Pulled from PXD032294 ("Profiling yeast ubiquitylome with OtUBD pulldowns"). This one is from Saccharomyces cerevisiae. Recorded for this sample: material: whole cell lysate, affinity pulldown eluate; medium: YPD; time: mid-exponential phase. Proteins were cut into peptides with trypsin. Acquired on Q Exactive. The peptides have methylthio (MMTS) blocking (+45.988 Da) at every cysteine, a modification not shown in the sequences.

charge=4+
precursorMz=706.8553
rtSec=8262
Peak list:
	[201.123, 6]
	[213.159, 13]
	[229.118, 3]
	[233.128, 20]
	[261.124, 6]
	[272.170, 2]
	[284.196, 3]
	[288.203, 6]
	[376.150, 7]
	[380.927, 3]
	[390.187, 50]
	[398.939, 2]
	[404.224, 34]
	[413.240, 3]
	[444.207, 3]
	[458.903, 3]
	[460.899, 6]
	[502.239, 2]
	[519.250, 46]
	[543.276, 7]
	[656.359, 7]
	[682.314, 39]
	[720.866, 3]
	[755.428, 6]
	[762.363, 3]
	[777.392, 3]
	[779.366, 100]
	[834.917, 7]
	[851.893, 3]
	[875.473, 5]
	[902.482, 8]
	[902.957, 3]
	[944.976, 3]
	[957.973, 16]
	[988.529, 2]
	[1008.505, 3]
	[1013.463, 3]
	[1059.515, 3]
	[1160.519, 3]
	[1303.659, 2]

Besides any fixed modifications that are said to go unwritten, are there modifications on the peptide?
No, none.

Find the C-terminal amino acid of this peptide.
That is arginine (R).

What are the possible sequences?
VIAEKDVFTWNHLDYTIPYDGATR (confidence 0.99)

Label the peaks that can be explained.
201.123 -> internal-LD-CO, 213.159 -> b2, 229.118 -> internal-LD, 233.128 -> internal-PY-CO, 261.124 -> internal-PY, 284.196 -> b3, 376.150 -> internal-PYD, 390.187 -> y7(2+), 404.224 -> y4, 413.240 -> b4, 444.207 -> internal-AEKD, 519.250 -> y5, 656.359 -> b6, 682.314 -> y6, 720.866 -> b12(2+), 755.428 -> b7, 779.366 -> y7, 834.917 -> b14(2+), 957.973 -> b16-H2O(2+), 1303.659 -> b11

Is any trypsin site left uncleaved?
Total missed: 1 (after K5).

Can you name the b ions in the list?
b2, b3, b4, b6, b7, b11, b12 and b14.